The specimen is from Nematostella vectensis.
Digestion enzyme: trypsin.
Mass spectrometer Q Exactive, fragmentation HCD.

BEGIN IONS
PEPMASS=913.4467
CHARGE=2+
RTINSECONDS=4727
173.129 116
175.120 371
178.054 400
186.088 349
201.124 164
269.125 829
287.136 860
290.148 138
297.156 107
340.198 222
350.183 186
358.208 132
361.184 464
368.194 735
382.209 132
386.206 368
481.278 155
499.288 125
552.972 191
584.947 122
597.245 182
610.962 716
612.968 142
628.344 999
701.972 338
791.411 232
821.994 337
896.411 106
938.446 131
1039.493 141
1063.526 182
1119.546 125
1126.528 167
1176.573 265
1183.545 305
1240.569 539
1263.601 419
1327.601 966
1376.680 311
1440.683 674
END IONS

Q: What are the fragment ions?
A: 175.12 y1 +R | 290.15 y2 +D | 361.18 y3 +A | 628.34 y6 +PGI | 791.41 y7 +Y | 938.45 y8 +M(+15.99) | 1039.49 y9 +T | 1126.53 y10 +S | 1183.55 y11 +G | 1240.57 y12 +G | 1327.60 y13 +S | 1440.68 y14 +L | 186.09 b2 +AN | 287.14 b3 +T | 386.21 b4 +V | 499.29 b5 +L | 1119.55 y11-CH4SO | 1176.57 y12-CH4SO | 1263.60 y13-CH4SO | 1376.68 y14-CH4SO | 269.13 b3-H2O | 368.19 b4-H2O | 481.28 b5-H2O | 358.21 a4 | 173.13 int(TV-CO) | 201.12 int(TV)

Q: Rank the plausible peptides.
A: ANTVLSGGSTM(+15.99)YPGIADR
Chance of being right: 99%

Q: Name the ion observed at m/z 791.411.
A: The signal at m/z 791.411 corresponds to y7, namely the last 7 residues (YPGIADR), charge 1+.